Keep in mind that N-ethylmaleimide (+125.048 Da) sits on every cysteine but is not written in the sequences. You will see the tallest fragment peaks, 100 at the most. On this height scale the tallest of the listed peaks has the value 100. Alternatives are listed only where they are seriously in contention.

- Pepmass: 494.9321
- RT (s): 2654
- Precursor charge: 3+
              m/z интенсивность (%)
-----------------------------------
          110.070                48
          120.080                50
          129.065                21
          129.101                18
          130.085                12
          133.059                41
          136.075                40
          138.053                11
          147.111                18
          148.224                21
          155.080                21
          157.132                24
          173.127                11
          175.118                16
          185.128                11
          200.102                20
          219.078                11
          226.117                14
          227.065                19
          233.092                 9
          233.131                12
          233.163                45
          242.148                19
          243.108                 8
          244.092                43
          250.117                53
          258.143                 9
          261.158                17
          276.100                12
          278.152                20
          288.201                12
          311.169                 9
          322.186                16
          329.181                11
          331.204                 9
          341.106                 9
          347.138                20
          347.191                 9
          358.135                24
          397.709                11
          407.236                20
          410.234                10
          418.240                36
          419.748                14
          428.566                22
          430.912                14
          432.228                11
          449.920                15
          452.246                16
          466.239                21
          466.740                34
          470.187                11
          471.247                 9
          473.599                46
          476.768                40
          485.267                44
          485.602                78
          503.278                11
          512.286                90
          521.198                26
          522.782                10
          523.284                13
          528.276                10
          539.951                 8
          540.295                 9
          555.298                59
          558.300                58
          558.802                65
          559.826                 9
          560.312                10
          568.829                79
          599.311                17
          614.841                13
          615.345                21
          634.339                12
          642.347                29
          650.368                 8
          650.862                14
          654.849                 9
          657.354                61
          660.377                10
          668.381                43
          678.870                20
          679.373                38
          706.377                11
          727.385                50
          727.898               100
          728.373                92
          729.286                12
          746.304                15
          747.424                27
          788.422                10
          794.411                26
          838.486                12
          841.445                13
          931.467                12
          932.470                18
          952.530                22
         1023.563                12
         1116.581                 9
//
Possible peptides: {"AGAM[Oxidation]LANGLIHSGVR": 0.99}
Modifications: oxidation on M4; Chemical formula: C62H107N21O19S; Precursor error: -1.9 ppm; Share of listed intensity explained: 30%; Bonds covered: 12 of 14
Interpreted peaks: 110.070 -> imm H, 129.065 -> b2, 175.118 -> y1, 200.102 -> b3, 243.108 -> internal ANG, 276.100 -> internal GAM[Oxidation], 278.152 -> y5^2, 331.204 -> y3, 347.138 -> b4, 418.240 -> y4, 419.748 -> y8^2, 428.566 -> y12^3, 452.246 -> y13^3, 473.599 -> prec-64^3, 476.768 -> y9^2, 503.278 -> y10-18^2, 512.286 -> y10^2, 555.298 -> y5, 559.826 -> y11-18^2, 560.312 -> y11-17^2, 568.829 -> y11^2, 642.347 -> y12^2, 650.368 -> y6-18, 668.381 -> y6, 706.377 -> y14^2, 838.486 -> y8, 952.530 -> y9, 1023.563 -> y10
Another precursor seems to contribute: DQNYPGAIAIHHPNVAEK (4+, m/z 494.25): 147.111 -> y1, 244.092 -> b2, 347.191 -> y3, 358.135 -> b3, 521.198 -> b4, 657.354 -> y6, 746.304 -> b7, 794.411 -> y7, 931.467 -> y8

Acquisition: Organisms in this study: Yarrowia lipolytica and Rhodotorula toruloides. Experimental condition: strain: IFO0880; material: cells; method: label-free data-dependent acquisition, Orbitrap Fusion Lumos. Digestion: trypsin. Fragmentation by HCD.